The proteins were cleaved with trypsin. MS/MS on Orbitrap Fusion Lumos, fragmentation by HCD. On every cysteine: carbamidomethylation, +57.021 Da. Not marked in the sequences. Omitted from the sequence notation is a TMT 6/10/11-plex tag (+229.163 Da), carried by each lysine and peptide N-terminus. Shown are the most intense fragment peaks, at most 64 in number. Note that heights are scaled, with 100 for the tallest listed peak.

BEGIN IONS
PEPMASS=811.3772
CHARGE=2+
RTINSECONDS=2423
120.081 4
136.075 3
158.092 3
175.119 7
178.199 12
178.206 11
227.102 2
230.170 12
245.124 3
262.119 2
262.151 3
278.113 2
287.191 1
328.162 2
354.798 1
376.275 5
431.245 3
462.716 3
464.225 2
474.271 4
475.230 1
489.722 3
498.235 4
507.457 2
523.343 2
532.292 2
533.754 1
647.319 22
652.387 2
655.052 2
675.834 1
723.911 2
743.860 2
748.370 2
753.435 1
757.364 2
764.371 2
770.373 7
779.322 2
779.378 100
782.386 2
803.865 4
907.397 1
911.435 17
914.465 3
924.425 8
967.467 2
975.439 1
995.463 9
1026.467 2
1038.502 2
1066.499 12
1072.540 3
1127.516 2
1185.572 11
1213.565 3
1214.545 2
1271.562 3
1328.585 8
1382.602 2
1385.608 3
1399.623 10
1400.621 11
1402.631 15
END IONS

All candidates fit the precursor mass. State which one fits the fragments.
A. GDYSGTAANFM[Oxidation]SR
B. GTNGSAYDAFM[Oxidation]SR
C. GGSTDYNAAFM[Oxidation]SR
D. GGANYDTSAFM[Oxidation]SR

The answer is C. Matches (b and y ions) = 5 for A, 6 for B, 11 for C and 6 for D.

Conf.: secure, 99%
Interpreted peaks: 120.081 (immonium F) | 136.075 (immonium Y) | 158.092 (y_1-NH3) | 175.119 (y_1) | 230.170 (intact tag) | 245.124 (y_2-NH3) | 262.151 (y_2) | 287.191 (b_1) | 431.245 (b_3) | 532.292 (b_4) | 647.319 (b_5) | 748.370 (y_7-CH4SO) | 779.378 (parent-CH4SO(2+)) | 907.397 (b_7-NH3) | 911.435 (y_8-CH4SO) | 924.425 (b_7) | 967.467 (a_8) | 975.439 (y_8) | 995.463 (b_8) | 1026.467 (y_9-CH4SO) | 1038.502 (a_9) | 1066.499 (b_9) | 1127.516 (y_10-CH4SO) | 1185.572 (a_10) | 1213.565 (b_10) | 1214.545 (y_11-CH4SO) | 1271.562 (y_12-CH4SO)